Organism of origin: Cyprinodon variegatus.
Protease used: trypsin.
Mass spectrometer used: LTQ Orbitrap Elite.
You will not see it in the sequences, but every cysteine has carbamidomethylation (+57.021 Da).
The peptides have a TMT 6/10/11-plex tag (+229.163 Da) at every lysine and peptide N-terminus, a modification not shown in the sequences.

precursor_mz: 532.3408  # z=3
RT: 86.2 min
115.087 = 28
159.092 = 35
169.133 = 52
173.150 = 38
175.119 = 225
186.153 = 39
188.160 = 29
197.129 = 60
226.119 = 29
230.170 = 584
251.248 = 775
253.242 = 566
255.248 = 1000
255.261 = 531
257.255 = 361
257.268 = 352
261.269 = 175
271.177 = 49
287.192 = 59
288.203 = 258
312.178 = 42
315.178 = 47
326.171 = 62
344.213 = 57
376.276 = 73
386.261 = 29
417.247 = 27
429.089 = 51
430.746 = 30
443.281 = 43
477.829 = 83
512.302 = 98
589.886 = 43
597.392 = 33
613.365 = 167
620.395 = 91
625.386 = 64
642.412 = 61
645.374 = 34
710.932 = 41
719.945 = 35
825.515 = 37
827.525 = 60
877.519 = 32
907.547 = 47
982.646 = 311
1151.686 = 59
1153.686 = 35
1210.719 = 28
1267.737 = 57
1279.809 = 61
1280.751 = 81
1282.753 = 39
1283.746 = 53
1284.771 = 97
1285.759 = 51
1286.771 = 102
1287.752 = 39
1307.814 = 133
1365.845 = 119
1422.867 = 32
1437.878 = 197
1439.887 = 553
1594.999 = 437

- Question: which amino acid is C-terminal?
  Arginine, R.

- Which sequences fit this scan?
  1. GPQLKPVELR (confidence 99%)

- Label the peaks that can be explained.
  175.119: y1 | 288.203: y2 | 417.247: y3 | 613.365: y5 | 287.192: b1 | 512.302: b3 | 625.386: b4 | 982.646: b5 | 589.886: b7^2+ | 1307.814: b8 | 271.177: y2-17 | 597.392: a4 | 1279.809: a8 | 1594.999: parent | 230.170: cleaved tag